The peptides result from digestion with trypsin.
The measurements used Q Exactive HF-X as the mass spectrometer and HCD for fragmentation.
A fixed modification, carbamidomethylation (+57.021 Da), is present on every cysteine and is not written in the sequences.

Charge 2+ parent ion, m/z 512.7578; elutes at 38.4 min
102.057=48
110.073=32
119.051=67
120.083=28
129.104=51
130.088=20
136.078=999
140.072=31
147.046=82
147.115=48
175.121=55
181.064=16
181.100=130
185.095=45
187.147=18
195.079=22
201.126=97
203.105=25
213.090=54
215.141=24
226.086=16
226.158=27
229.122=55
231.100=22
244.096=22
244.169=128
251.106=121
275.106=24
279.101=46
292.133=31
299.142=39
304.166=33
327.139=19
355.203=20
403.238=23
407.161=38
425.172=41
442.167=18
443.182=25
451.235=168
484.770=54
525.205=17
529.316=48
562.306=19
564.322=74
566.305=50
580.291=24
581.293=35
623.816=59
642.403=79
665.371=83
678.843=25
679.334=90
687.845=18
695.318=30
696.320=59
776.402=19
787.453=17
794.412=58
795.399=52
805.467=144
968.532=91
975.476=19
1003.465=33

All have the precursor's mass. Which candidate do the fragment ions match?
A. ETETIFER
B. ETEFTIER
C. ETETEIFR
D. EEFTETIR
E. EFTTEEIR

Candidate A.

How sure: 0.99
Matched peaks: 175.121: y_1 | 304.166: y_2 | 451.235: y_3 | 564.322: y_4 | 665.371: y_5 | 794.412: y_6 | 231.100: b_2 | 776.402: y_6-H2O | 213.090: b_2-H2O | 443.182: b_4-H2O | 102.057: a_1 | 203.105: a_2 | 120.083: Imm-F
Looks chimeric with: YQDYYYIREPK/3 at m/z 513.26, with 147.115: y_1 | 244.169: y_2 | 292.133: b_2 | 407.161: b_3 | 529.316: y_4 | 642.403: y_5 | 805.467: y_6 | 968.532: y_7